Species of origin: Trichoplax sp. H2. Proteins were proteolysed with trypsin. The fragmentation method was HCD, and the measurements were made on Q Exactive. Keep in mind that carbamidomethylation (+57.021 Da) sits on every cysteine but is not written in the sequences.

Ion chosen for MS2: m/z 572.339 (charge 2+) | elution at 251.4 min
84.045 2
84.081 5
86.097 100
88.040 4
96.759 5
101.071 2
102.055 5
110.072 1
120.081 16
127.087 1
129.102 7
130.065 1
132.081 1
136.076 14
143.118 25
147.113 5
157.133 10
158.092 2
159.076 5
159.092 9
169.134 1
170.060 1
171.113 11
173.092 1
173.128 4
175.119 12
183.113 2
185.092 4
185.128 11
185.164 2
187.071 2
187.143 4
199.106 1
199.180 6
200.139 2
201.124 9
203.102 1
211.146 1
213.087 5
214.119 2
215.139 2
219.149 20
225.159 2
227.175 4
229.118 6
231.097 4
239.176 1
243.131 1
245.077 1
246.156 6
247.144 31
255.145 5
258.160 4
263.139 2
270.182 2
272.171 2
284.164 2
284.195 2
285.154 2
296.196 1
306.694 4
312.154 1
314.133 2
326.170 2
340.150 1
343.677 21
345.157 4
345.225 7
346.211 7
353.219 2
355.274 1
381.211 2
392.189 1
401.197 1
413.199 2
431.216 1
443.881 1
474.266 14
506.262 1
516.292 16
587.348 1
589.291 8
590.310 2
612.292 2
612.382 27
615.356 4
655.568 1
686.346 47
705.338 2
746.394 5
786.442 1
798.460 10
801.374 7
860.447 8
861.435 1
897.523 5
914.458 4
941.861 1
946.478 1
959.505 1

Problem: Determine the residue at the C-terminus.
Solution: The residue is arginine (R).

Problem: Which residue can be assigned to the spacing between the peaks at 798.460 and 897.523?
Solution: For a gap of 99.063, the match is valine (V), with residue mass 99.068.

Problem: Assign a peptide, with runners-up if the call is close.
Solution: VFVWPIVQR (confidence 85%)

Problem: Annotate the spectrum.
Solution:
immonium Q-NH3: 84.05
immonium L/I: 86.10
immonium Q: 101.07
immonium F: 120.08
y(1)-NH3: 158.09
immonium W: 159.09
y(1): 175.12
a(2): 219.15
b(2): 247.14
y(5)(2+): 306.69
b(3): 346.21
y(5): 612.38
y(6): 798.46
y(7): 897.52